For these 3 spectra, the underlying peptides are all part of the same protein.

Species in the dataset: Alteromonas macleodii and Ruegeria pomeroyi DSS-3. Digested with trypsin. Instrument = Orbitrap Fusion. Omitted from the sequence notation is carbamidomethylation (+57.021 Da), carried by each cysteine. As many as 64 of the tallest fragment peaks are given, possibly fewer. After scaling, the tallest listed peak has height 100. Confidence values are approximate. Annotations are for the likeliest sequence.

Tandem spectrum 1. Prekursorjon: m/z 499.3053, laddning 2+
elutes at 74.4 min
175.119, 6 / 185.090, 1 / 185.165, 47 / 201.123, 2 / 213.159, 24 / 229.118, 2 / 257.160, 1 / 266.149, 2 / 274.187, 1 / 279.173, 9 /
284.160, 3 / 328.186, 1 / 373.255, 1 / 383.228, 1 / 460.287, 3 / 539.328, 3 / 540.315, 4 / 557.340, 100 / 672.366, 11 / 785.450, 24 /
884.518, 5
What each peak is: 175.12 y1 | 185.09 internal-PS | 185.17 a2 | 201.12 internal-ID-CO | 213.16 b2 | 229.12 internal-ID | 257.16 y2-NH3 | 266.15 internal-PSV-H2O | 274.19 y2 | 279.17 y5^2 | 284.16 internal-PSV | 328.19 internal-VID | 373.26 y3 | 383.23 internal-PSVV | 460.29 y4 | 539.33 y5-H2O | 540.32 y5-NH3 | 557.34 y5 | 672.37 y6 | 785.45 y7 | 884.52 y8
Call: IVIDPSVVR [almost certain]

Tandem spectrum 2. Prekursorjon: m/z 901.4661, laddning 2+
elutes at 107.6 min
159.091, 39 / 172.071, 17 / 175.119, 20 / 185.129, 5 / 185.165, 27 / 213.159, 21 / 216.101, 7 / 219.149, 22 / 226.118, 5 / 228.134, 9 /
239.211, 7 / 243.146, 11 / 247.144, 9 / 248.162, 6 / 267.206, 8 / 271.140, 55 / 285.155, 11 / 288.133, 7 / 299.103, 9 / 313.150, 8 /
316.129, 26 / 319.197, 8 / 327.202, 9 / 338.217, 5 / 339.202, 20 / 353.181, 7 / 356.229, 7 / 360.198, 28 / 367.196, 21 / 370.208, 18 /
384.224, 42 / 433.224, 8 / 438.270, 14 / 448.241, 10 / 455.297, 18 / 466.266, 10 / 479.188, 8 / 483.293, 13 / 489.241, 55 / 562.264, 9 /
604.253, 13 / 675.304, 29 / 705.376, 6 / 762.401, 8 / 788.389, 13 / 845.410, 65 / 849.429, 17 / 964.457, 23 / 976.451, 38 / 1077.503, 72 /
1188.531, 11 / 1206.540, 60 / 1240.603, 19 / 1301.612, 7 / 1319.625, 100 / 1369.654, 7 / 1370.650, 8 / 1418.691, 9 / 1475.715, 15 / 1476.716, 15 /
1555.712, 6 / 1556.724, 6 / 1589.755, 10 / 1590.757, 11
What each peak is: 172.07 internal-NG | 175.12 y1 | 185.13 internal-LA | 185.17 a2 | 213.16 b2 | 228.13 internal-LN | 271.14 internal-NGV | 285.16 internal-LNG | 327.20 b3 | 356.23 a4 | 360.20 y3 | 367.20 b4-NH3 | 384.22 b4 | 455.30 a5 | 466.27 b5-NH3 | 483.29 b5 | 489.24 y4 | 675.30 y6 | 788.39 y7 | 845.41 y8 | 976.45 y9 | 1077.50 y10 | 1188.53 y11-H2O | 1206.54 y11 | 1301.61 y12-H2O | 1319.63 y12 | 1418.69 y13 | 1475.72 y14 | 1476.72 y14 isotope | 1589.76 y15 | 1590.76 y15 isotope
Call: VLNGVLETMGLADEGQR [highly likely]

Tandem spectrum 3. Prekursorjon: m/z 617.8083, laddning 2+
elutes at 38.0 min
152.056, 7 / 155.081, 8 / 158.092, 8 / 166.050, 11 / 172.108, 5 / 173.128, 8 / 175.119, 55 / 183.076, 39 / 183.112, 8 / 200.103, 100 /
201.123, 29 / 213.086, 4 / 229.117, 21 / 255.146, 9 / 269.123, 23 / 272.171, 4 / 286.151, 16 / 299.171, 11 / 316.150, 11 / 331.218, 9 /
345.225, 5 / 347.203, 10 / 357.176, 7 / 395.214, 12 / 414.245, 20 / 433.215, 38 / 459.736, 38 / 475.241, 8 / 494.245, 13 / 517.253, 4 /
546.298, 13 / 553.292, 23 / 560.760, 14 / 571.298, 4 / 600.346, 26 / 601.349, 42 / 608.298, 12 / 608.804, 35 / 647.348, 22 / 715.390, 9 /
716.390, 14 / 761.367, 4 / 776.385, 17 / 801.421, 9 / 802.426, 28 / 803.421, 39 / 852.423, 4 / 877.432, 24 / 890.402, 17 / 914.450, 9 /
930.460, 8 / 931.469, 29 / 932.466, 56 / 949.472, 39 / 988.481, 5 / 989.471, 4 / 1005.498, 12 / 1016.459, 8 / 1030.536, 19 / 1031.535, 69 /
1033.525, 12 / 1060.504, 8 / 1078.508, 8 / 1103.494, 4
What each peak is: 158.09 y1-NH3 | 175.12 y1 | 269.12 b2-NH3 | 286.15 b2 | 345.23 y3 | 475.24 y8^2 | 553.29 y9^2 | 608.80 prec-H2O^2 | 852.42 y7 | 890.40 b7 | 931.47 y8-H2O | 949.47 y8 | 989.47 b8 | 1060.50 b9
Call: ERPSQYEVAR [highly likely]
Probably co-isolated: VEQTETIGSGGR [z=2] - 229.12 b2 | 357.18 b3 | 433.22 y5 | 546.30 y6 | 647.35 y7 | 1005.50 y10

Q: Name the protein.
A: Histidine--tRNA ligase (hisS, Q5LVN3, Ruegeria pomeroyi).

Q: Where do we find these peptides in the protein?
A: VLNGVLETMGLADEGQR (181-197), IVIDPSVVR (296-304), ERPSQYEVAR (470-479).

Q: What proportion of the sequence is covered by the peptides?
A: 36/495 residues (7%).